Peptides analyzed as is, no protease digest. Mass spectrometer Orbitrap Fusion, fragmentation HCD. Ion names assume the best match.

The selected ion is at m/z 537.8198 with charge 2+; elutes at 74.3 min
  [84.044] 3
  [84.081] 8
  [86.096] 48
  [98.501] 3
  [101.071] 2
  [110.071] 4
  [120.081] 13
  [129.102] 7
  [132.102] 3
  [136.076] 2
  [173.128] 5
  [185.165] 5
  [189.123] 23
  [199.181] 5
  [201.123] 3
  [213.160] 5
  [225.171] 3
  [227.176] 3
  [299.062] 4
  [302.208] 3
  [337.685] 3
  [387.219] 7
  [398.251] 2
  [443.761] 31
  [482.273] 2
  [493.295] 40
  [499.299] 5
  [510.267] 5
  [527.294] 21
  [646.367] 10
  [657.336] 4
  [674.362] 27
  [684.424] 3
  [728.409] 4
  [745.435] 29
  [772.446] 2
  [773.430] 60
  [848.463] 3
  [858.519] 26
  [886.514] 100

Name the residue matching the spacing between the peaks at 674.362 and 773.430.
The gap equals 99.068 and corresponds to valine (V), which has a residue mass of 99.068.

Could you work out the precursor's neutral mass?
Computed: 1073.625 Da. Method: (m/z − 1.00728) × 2.

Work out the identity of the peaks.
84.04 is immonium E-H2O, 86.10 is immonium L/I, 101.07 is immonium Q, 120.08 is immonium F, 185.17 is VL-CO internal, 189.12 is y2, 213.16 is VL internal, 302.21 is y3, 337.69 is b5²⁺, 387.22 is b6²⁺, 398.25 is b3, 443.76 is b7²⁺, 493.30 is b8²⁺, 499.30 is a4, 510.27 is b4-NH3, 527.29 is b4, 646.37 is a5, 657.34 is b5-NH3, 674.36 is b5, 745.44 is a6, 773.43 is b6, 858.52 is a7, 886.51 is b7

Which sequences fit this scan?
RLQEFVLVA [99%]

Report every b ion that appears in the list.
b3, b4, b5, b6, b7 and b8.